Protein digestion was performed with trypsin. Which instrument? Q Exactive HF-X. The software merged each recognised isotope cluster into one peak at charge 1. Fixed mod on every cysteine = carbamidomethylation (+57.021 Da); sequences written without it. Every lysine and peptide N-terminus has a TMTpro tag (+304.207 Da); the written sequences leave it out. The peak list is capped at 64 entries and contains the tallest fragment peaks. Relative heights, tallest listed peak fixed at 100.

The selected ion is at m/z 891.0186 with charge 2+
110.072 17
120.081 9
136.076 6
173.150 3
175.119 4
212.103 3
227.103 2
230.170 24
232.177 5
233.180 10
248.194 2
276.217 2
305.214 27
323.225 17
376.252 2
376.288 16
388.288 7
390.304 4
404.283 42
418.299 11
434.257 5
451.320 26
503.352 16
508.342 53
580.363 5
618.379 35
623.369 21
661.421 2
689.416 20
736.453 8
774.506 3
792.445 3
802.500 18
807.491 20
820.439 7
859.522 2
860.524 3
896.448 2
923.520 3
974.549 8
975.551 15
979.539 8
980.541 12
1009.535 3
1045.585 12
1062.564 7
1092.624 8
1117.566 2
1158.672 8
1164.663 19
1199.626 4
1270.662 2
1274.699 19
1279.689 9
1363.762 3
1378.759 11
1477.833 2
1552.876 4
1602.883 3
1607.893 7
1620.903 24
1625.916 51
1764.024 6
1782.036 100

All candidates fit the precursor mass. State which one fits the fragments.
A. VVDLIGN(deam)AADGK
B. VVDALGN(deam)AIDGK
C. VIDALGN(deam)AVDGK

B. b and y ions matched: 7 for A, 16 for B and 5 for C.

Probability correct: 99%
Ions assigned: y_2 = 508.342; b_1 = 404.283; b_3 = 618.379; whole tag = 305.214; y_1 = 451.320; y_3 = 623.369; b_4 = 689.416; y_5 = 807.491; b_5 = 802.500; a_1 = 376.288; b_2 = 503.352; b_8 = 1045.585; b_7 = 974.549; y_7 = 979.539; y_8 = 1092.624; b_9 = 1158.672; y_4 = 736.453; a_5 = 774.506; a_4 = 661.421; b_6 = 859.522